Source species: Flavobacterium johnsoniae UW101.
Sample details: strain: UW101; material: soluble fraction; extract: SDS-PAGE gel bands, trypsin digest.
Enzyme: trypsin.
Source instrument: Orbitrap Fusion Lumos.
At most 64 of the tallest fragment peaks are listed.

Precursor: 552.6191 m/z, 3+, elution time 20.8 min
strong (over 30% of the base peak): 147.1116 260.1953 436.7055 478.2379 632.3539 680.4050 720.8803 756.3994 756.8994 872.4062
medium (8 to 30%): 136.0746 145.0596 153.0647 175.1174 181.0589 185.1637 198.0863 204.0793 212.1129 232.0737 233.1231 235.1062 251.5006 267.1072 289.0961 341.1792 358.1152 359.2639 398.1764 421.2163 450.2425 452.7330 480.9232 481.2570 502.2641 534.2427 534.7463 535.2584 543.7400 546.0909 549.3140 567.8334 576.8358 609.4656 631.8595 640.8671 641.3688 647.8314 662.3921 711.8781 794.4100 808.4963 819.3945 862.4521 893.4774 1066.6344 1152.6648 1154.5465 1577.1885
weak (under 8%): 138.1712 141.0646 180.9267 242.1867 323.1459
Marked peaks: 145.0596 b2+, 147.1116 y1+, 198.0863 b3-H2O+, 204.0793 int AC[Carbamidomethyl]-CO, 232.0737 int AC[Carbamidomethyl], 242.1867 y2-H2O+, 260.1953 y2+, 289.0961 int C[Carbamidomethyl]Q, 358.1152 b4-H2O+, 359.2639 y3+, 421.2163 int PSHV, 450.2425 int KPSH, 480.9232 y13+++, 481.2570 y13+++ 13C, 567.8334 y11-H2O++, 576.8358 y11++, 631.8595 y12-H2O++, 632.3539 y12-NH3++, 640.8671 y12++, 641.3688 y12++ 13C, 662.3921 y6-H2O+, 680.4050 y6+, 711.8781 y13-H2O++, 720.8803 y13++, 756.3994 y14++, 756.8994 y14++ 13C, 808.4963 y7+, 1152.6648 y11+
ID: GSAC[Carbamidomethyl]QSGSIKPSHVLK (almost certain)
Chemical formula: C69H118N22O23S | Precursor mass error: -6.4 ppm | Bonds covered: 9 of 15 | Source protein: cysteine desulfurase (Fjoh_2511, A5FGX3) | Position in protein: 338-353 | Species: Flavobacterium johnsoniae | Precursor neutral mass: 1654.835 Da